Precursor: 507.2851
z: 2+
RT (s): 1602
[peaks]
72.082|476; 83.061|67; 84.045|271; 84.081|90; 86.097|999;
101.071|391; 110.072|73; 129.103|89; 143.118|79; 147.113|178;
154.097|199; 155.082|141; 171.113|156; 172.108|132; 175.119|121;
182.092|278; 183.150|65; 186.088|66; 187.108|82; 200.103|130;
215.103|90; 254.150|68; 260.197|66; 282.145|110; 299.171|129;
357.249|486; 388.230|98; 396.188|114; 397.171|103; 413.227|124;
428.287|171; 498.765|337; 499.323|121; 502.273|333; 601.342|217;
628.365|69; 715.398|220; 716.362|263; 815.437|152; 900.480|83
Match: LGQSEAAPLK
ID confidence: 0.99
Modifications: none; Formula: C44H76N12O15; Calculated mass: 1012.5553 Da; Intensity explained: 52%; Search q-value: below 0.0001; Protein: Transketolase (tktb, A0A8C4HB22); Residues: 187-196; Organism: Dicentrarchus labrax; Precursor neutral mass: 1012.556 Da; Residues the ladder does not order: none
Identified fragments: 147.113 (y1); 260.197 (y2); 357.249 (y3); 428.287 (y4); 499.323 (y5); 628.365 (y6); 715.398 (y7); 900.480 (y9); 171.113 (b2); 299.171 (b3); 129.103 (y1-18); 413.227 (y8-18^2); 282.145 (b3-17); 143.118 (a2); 186.088 (int(GQ)); 84.045 (imm. E-18); 84.081 (imm. K-17); 86.097 (imm. L/I); 101.071 (imm. Q)
Likely co-fragmented peptide: QAVDVNVNR (2+, m/z 507.77): 175.119 (y1); 200.103 (b2); 388.230 (y3); 502.273 (y4); 601.342 (y5); 815.437 (y7)

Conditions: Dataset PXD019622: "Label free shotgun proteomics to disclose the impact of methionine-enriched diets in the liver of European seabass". The sample material stems from Dicentrarchus labrax. Sample details: material: liver; time: 85 days of feeding. The proteins underwent trypsin digestion. The experiment used Q Exactive as its mass spectrometer.